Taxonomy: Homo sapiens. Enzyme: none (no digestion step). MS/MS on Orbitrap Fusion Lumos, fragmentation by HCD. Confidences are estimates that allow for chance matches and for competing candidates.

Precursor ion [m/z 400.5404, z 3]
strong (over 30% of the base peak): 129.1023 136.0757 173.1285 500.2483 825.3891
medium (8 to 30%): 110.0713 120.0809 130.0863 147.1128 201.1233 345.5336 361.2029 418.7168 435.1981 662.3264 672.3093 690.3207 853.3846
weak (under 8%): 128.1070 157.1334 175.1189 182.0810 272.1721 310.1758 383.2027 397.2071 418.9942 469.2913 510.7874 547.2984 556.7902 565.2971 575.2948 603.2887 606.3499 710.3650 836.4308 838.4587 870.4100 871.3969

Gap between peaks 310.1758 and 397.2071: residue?
For a gap of 87.0313, the match is serine (S), with residue mass 87.0320.

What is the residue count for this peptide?
10 residues long.

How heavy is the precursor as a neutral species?
Mass (neutral) 1198.599 Da, computed as (m/z − 1.00728) × 3.

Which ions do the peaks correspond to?
  147.1128 y1 +K
  310.1758 y2 +Y
  397.2071 y3 +S
  565.2971 y5 +PA
  361.2029 y6++ +R
  836.4308 y7 +D
  418.7168 y7++
  500.2483 y8++ +Y
  556.7902 y9++ +L
  201.1233 b2 +SL
  129.1023 y1-H2O
  130.0863 y1-NH3
  173.1285 a2
  435.1981 int YDR
  136.0757 immonium Y

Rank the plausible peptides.
1. SLYDRPASYK (confidence 99%)

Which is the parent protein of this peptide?
Platelet-derived growth factor receptor alpha (PDGFRA, P16234), residues 760 to 769.